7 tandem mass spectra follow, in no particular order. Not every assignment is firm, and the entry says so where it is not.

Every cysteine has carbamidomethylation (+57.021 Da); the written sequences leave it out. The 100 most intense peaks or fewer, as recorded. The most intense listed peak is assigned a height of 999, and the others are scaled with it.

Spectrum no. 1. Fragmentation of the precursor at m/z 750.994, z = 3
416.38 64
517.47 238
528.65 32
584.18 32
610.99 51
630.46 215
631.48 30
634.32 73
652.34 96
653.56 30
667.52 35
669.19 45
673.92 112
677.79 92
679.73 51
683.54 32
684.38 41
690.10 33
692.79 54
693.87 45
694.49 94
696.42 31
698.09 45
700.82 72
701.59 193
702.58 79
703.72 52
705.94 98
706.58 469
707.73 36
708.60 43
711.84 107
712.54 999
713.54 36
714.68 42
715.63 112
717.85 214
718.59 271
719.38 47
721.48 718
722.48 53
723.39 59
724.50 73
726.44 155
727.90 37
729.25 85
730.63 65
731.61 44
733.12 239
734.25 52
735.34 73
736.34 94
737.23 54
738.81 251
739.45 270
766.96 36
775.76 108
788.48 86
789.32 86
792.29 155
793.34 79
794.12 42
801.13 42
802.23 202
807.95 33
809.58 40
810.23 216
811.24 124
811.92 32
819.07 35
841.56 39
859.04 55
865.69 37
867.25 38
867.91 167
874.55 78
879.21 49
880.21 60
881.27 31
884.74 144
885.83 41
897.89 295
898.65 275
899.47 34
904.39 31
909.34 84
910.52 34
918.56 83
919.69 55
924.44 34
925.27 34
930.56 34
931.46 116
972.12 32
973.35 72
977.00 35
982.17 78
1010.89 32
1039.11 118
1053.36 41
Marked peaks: 416.38 -> y3 | 517.47 -> y4 | 630.46 -> y5 | 701.59 -> y6 | 788.48 -> y7 | 677.79 -> y12^2 | 721.48 -> y13^2 | 810.23 -> b8 | 775.76 -> b15^2 | 867.91 -> b17^2 | 918.56 -> b18^2 | 1039.11 -> b20^2 | 792.29 -> b8-18 | 712.54 -> b8-98 or y13-18^2 | 718.59 -> prec-98^3 | 631.48 -> y5 13C | 702.58 -> y6 13C | 811.24 -> b8 13C
First choice: TGSS[+79.9663]PNSVSSS[+79.9663]PTNSAITQLR - toss-up, 40% / TGSS[+79.9663]PNSVSSSPT[+79.9663]NSAITQLR - long shot, 20% / TGS[+79.9663]SPNSVSSS[+79.9663]PTNSAITQLR - long shot, 10% / TGSS[+79.9663]PNSVSS[+79.9663]SPTNSAITQLR - long shot, 5%
The doubt is over which residue is modified.

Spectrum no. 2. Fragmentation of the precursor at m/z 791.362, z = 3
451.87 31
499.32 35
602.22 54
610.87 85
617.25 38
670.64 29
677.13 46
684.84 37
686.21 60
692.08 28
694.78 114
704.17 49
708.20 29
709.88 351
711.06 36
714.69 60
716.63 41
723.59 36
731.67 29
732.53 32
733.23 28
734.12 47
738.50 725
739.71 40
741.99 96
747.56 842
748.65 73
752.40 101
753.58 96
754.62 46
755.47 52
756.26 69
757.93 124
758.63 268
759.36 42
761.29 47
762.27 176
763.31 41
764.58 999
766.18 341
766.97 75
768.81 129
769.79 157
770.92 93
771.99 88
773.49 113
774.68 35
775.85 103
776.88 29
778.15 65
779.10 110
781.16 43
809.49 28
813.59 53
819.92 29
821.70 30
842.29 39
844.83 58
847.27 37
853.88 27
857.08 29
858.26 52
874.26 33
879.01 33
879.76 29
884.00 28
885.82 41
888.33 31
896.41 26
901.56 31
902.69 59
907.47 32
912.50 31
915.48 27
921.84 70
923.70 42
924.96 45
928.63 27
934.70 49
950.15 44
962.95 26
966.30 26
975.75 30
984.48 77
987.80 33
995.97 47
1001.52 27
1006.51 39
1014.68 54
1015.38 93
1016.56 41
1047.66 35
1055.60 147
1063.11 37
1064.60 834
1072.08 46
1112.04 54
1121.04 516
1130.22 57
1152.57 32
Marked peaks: 984.48 -> y9 | 1055.60 -> y10 | 1152.57 -> y11 | 781.16 -> b7 | 610.87 -> b11^2 | 1064.60 -> b20^2 | 1121.04 -> b21^2 | 896.41 -> b9-98 | 1072.08 -> b21-98^2 | 694.78 -> b13^2 or b14-98^2 | 1015.38 -> b20-98^2 or b19^2 | 758.63 -> prec-98^3
First choice: QGSEDS[+79.9663]PRGPEPAPVGEEEVLL - very likely, 85% / QGS[+79.9663]EDSPRGPEPAPVGEEEVLL - long shot, 10%
The doubt is over which residue is modified.

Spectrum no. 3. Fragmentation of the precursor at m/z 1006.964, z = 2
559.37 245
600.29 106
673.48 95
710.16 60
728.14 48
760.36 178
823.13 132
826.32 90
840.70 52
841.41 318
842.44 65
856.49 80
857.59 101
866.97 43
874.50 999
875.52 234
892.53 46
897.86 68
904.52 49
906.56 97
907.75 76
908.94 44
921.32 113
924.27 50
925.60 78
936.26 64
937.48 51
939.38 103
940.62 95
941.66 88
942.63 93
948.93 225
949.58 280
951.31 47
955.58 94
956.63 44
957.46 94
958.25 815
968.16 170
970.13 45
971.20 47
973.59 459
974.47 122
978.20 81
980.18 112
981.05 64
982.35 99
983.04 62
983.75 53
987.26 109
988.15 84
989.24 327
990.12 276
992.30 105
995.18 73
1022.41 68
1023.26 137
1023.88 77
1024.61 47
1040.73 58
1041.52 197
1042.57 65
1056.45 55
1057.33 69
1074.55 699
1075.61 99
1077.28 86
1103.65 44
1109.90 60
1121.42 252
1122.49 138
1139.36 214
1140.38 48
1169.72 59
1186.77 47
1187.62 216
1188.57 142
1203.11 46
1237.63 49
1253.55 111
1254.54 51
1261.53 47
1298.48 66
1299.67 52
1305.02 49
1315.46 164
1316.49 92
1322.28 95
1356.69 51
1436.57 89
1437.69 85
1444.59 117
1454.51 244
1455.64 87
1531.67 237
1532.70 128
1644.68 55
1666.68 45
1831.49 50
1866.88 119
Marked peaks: 559.37 -> y5 | 673.48 -> y6 | 760.36 -> y7 | 874.50 -> y8 | 973.59 -> y9 | 1074.55 -> y10 | 1187.62 -> y11 | 1315.46 -> y12 | 1444.59 -> y13 | 1531.67 -> y14 | 1644.68 -> y15 | 823.13 -> y15^2 | 906.56 -> y16^2 | 826.32 -> b7 | 939.38 -> b8 | 1139.36 -> b10 | 1253.55 -> b11 | 1454.51 -> b13 | 1666.68 -> b15 | 1866.88 -> b17 | 856.49 -> y8-18 | 1056.45 -> y10-18 | 1169.72 -> y11-18 | 600.29 -> b6-98 | 728.14 -> b7-98 | 841.41 -> b8-98 | 921.32 -> b8-18 | 942.63 -> b9-98 | 1022.41 -> b9-18 | 1023.26 -> b9-17 | 1041.52 -> b10-98 | 1121.42 -> b10-18 | 1356.69 -> b13-98 | 1436.57 -> b13-18 | 857.59 -> y16-98^2 or y8-17 | 958.25 -> prec-98^2 | 842.44 -> b8-98 13C | 875.52 -> y8 13C | 974.47 -> y9 13C | 1042.57 -> b10-98 13C | 1075.61 -> y10 13C | 1140.38 -> b10 13C | 1188.57 -> y11 13C | 1254.54 -> b11 13C | 1316.49 -> y12 13C | 1437.69 -> b13-18 13C | 1455.64 -> b13 13C | 1532.70 -> y14 13C
First choice: SNS[+79.9663]LSEQLTVNSNPDTVK - very likely, 85% / S[+79.9663]NSLSEQLTVNSNPDTVK - long shot, 10%
The doubt is over which residue is modified.

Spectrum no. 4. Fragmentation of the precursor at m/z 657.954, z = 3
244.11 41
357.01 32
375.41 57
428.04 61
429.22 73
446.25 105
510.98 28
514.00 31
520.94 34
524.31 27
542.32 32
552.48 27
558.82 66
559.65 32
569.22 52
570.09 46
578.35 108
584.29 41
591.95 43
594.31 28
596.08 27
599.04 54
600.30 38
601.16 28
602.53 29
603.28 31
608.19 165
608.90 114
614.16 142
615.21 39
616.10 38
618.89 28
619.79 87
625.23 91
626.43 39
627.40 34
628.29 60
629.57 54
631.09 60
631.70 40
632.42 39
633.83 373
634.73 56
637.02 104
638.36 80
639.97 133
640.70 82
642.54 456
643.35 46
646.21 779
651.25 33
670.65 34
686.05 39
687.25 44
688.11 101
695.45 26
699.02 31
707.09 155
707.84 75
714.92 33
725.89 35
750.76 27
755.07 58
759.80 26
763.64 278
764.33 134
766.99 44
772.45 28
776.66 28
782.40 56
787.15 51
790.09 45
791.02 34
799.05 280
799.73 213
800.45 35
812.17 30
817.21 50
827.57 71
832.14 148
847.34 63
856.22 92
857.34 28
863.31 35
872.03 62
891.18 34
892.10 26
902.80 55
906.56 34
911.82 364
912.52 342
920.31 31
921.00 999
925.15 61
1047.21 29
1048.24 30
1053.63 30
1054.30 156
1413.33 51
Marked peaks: 446.25 -> y4 | 688.11 -> y6 | 817.21 -> y7 | 600.30 -> b6 | 687.25 -> b7 | 925.15 -> b9 | 1054.30 -> b10 | 578.35 -> b11^2 | 642.54 -> b12^2 | 1413.33 -> b13 | 707.09 -> b13^2 | 763.64 -> b14^2 | 799.73 -> b15^2 | 856.22 -> b16^2 | 921.00 -> b17^2 | 633.83 -> b12-18^2 | 911.82 -> b17-18^2 | 625.23 -> prec-98^3
First choice: ITVNGDSS[+79.9663]AETEELANEI - likely, 75% / ITVNGDS[+79.9663]SAETEELANEI - long shot, 10%
The doubt is over which residue is modified.

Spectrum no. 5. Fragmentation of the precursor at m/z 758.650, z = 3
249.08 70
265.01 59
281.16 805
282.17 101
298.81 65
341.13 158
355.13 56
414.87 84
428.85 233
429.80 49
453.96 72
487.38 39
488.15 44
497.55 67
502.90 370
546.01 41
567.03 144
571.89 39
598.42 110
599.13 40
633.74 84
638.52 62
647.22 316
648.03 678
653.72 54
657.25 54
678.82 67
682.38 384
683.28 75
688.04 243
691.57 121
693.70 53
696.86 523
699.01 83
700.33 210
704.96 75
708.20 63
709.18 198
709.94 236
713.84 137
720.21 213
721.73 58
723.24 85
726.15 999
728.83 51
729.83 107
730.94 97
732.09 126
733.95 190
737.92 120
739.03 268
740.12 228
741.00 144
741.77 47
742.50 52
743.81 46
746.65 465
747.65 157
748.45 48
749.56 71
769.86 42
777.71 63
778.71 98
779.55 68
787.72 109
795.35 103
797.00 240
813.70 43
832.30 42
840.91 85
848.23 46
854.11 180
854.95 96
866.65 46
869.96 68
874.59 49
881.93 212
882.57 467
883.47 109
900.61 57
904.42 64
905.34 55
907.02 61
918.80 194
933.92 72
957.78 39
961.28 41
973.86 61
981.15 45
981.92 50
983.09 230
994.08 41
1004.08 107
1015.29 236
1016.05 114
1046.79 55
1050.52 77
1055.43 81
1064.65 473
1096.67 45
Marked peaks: 682.38 -> y5 | 795.35 -> y6 | 882.57 -> y7 | 709.18 -> b6 | 502.90 -> b9^2 | 647.22 -> b12^2 | 696.86 -> b13^2 | 797.00 -> b15^2 | 918.80 -> b17^2 | 983.09 -> b18^2 | 1064.65 -> b19^2 | 598.42 -> b12-98^2 | 648.03 -> b13-98^2 | 869.96 -> b17-98^2 | 933.92 -> b18-98^2 | 1055.43 -> b19-18^2 | 691.57 -> b14-98^2 or y13-17^2 | 726.15 -> prec-98^3 | 683.28 -> y5 13C | 883.47 -> y7 13C
First choice: RTGS[+79.9663]NIS[+79.9663]GASSDVSLDEQYK - toss-up, 60% / RT[+79.9663]GSNIS[+79.9663]GASSDVSLDEQYK - long shot, 20% / RTGS[+79.9663]NISGAS[+79.9663]SDVSLDEQYK - long shot, 10%
The doubt is over which residue is modified.

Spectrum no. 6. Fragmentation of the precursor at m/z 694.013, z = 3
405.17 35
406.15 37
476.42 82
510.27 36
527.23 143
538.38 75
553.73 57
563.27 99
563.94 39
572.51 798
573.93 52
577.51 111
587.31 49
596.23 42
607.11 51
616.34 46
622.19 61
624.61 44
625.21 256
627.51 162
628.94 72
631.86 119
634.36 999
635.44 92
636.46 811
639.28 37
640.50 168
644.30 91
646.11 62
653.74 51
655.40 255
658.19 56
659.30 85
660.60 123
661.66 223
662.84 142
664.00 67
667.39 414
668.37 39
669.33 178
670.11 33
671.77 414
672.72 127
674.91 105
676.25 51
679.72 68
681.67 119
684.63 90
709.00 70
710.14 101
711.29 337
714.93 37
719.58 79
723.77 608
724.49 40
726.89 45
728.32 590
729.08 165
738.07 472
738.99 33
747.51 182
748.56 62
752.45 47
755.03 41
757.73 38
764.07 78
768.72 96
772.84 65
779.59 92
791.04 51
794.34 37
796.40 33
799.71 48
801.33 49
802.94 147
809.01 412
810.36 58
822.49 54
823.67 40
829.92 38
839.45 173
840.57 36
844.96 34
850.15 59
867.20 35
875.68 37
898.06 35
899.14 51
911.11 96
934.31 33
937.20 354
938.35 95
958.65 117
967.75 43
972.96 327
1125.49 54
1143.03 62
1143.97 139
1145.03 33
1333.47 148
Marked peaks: 634.36 -> y6 | 747.51 -> y7 | 572.51 -> y11^2 | 636.46 -> y12^2 | 671.77 -> y13^2 | 728.32 -> y14^2 | 625.21 -> b6 | 738.07 -> b7 | 809.01 -> b8 | 937.20 -> b9 | 1333.47 -> b13 | 667.39 -> b13^2 | 723.77 -> b14^2 | 802.94 -> b16^2 | 911.11 -> b18^2 | 563.27 -> y11-18^2 | 527.23 -> b6-98 | 607.11 -> b6-18 | 711.29 -> b8-98 | 839.45 -> b9-98 | 674.91 -> b14-98^2 | 710.14 -> a7 | 661.66 -> prec-98^3 | 635.44 -> y6 13C | 738.99 -> b7 13C | 748.56 -> y7 13C | 840.57 -> b9-98 13C | 938.35 -> b9 13C
First choice: SVS[+79.9663]EAALAQPEGLLGTDTLK - likely, 65% / S[+79.9663]VSEAALAQPEGLLGTDTLK - long shot, 35%
The doubt is over which residue is modified.

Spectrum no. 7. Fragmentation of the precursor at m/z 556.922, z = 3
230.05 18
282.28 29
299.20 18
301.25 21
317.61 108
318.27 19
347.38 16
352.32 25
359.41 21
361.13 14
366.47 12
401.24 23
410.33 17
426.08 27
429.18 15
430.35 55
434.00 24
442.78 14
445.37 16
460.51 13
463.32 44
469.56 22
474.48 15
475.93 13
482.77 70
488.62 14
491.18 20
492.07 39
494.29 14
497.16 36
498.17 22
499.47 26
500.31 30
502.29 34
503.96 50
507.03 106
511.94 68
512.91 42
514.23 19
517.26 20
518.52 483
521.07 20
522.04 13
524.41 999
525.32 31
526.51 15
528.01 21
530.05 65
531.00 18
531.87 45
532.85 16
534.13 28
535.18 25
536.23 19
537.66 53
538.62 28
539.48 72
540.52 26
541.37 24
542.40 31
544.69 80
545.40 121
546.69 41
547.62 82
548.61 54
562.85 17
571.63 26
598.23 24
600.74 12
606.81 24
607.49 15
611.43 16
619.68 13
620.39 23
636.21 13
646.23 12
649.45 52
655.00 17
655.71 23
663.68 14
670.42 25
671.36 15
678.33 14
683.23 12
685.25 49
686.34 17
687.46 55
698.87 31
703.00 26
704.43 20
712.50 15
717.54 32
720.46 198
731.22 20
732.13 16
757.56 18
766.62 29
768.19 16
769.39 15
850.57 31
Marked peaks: 430.35 -> y4 | 687.46 -> y6 | 850.57 -> y7 | 317.61 -> b6-98^2 | 507.03 -> b9-98^2 | 606.81 -> b11-98^2 | 698.87 -> b13-98^2 | 524.41 -> prec-98^3
First choice: HARES[+79.9663]ASYQEALAR - very likely, 85% / HARESAS[+79.9663]YQEALAR - long shot, 10%
The doubt is over which residue is modified.

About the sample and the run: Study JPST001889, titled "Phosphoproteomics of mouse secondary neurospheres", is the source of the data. The sample comes from Mus musculus. The digestion used trypsin. The data come from LTQ Orbitrap. Expect fragment mass errors of up to 0.5 m/z.